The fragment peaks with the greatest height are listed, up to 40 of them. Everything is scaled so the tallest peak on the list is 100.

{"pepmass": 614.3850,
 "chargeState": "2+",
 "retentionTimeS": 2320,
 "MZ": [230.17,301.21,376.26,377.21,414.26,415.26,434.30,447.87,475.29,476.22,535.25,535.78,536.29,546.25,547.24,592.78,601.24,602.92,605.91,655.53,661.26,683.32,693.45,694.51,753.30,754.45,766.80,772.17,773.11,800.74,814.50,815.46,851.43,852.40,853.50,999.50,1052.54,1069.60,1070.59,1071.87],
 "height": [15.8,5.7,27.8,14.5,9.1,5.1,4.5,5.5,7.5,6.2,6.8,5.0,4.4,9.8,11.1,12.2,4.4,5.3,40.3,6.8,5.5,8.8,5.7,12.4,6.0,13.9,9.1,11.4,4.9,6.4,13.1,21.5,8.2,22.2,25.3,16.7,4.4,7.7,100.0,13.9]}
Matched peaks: y1 (376.26), b1 (377.21), b2 (434.30), y2 (475.29), b3 (535.25), y3 (546.25), y4 (693.45), b5 (753.30), y6 (851.43), b6 (852.40)
Best candidate: [TMT6plex]-FGTFAVK[TMT6plex]
ID confidence: near certain
PTMs: a TMT 6/10/11-plex tag on the N-terminus and a TMT 6/10/11-plex tag on K7
Precursor mass error: +10.2 ppm
Bonds covered: 6 of 6
Protein: DNA-binding protein HU-beta (hupB, P0ACF6)
Taxon: Escherichia coli
Neutral mass: 1226.755 Da
Cleavage: one end was not made by the enzyme
Residues whose order the peaks leave open: none

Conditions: Sample organism: Escherichia coli. The sample: strain: DH5-alpha; material: cell lysate digest; medium: LB broth. Proteins were subjected to digestion with trypsin. MS/MS on Orbitrap Fusion, fragmentation by CID. Low-resolution MS/MS; allow 0.5 m/z on fragment masses.